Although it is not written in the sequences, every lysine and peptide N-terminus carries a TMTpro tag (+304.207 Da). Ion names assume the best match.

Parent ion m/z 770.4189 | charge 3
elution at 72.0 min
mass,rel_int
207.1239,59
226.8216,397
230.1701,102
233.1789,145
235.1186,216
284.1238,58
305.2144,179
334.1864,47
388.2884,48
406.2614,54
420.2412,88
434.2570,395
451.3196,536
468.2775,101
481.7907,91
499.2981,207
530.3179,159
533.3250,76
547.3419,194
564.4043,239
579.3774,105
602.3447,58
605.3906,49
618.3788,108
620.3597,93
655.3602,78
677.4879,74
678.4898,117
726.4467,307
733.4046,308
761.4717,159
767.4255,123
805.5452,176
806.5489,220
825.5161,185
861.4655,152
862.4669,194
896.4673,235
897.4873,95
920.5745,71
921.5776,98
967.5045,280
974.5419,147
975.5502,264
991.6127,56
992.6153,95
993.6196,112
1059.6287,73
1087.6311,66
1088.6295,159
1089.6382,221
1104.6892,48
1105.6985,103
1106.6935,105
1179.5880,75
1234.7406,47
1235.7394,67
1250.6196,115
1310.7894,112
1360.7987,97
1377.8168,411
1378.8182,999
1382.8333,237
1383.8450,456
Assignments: 451.3196 -> y1 +K | 579.3774 -> y2 +Q | 726.4467 -> y3 +F | 825.5161 -> y4 +V | 481.7907 -> y5^2 +H | 1059.6287 -> y6 +P | 530.3179 -> y6^2 | 420.2412 -> b1 +D | 533.3250 -> b2 +I | 620.3597 -> b3 +S | 767.4255 -> b4 +F | 896.4673 -> b5 +E | 967.5045 -> b6 +A | 1179.5880 -> b8 +PN[Deamidated] | 1250.6196 -> b9 +A | 602.3447 -> b3-18 | 284.1238 -> internal APN[Deamidated] | 334.1864 -> internal PHV | 305.2144 -> intact tag
Putative IDs:
* DISFEAPN[Deamidated]APHVFQK (95%)
Mods: deamidation on N8; Molecular formula: C94[13C]14H163N21[15N]4O30; Precursor error: -0.0 ppm; Matched intensity: 27%; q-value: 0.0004

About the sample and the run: The protease here was trypsin. The experiment used Orbitrap Fusion Lumos as its mass spectrometer.